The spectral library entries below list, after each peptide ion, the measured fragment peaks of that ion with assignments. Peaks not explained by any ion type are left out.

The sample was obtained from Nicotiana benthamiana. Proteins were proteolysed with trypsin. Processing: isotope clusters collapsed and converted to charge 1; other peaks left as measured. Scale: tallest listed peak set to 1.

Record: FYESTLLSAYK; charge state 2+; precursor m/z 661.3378
102.055   0.059 (imm E)
120.081   0.704 (imm F)
129.102   0.191 (y1-H2O)
130.086   0.069 (y1-NH3)
136.076   0.685 (imm Y)
147.113   0.194 (y1)
173.128   0.102 (internal-LS-CO)
187.144   0.063 (internal-TL-CO)
197.128   0.071 (internal-TL-H2O)
199.180   0.138 (internal-LL-CO)
201.123   0.078 (internal-LS)
215.139   0.064 (internal-TL)
227.175   0.067 (internal-LL)
283.144   1.000 (a2)
293.113   0.053 (internal-YE)
310.175   0.169 (y2)
311.139   0.236 (b2)
381.213   0.083 (y3)
468.245   0.199 (y4)
581.329   0.132 (y5)
694.417   0.085 (y6)
795.462   0.143 (y7)
882.494   0.409 (y8)
993.520   0.104 (y9-H2O)
1011.536   0.683 (y9)
1174.600   0.153 (y10)
1321.667   0.317 (parent)
Posterior probability: 99%

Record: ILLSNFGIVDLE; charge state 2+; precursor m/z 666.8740
102.055   0.109 (imm E)
120.081   0.105 (imm F)
130.050   0.189 (y1-H2O)
148.060   1.000 (y1)
171.113   0.038 (internal-GI)
183.113   0.040 (internal-LS-H2O)
199.180   0.251 (a2)
201.123   0.506 (internal-LS)
215.102   0.224 (internal-VD)
227.175   0.312 (b2)
229.118   0.298 (internal-DL)
261.144   0.576 (y2)
319.139   0.042 (internal-NFG)
328.186   0.128 (internal-IVD)
340.259   0.065 (b3)
349.152   0.041 (internal-SNF)
358.161   0.050 (y3-H2O)
376.171   0.091 (y3)
385.208   0.071 (internal-GIVD)
406.171   0.040 (internal-SNFG)
432.223   0.057 (internal-NFGI)
457.231   0.042 (y4-H2O)
462.234   0.048 (internal-LSNF)
475.239   0.087 (y4)
541.334   0.056 (b5)
671.377   0.092 (b6-NH3)
688.402   0.114 (b6)
717.429   0.076 (a7)
727.414   0.077 (b7-H2O)
728.398   0.319 (b7-NH3)
745.423   0.470 (b7)
830.509   0.066 (a8)
841.483   0.220 (b8-NH3)
858.507   0.259 (b8)
957.578   0.054 (b9)
1055.578   0.055 (b10-NH3)
1072.603   0.255 (b10)
Posterior probability: 99%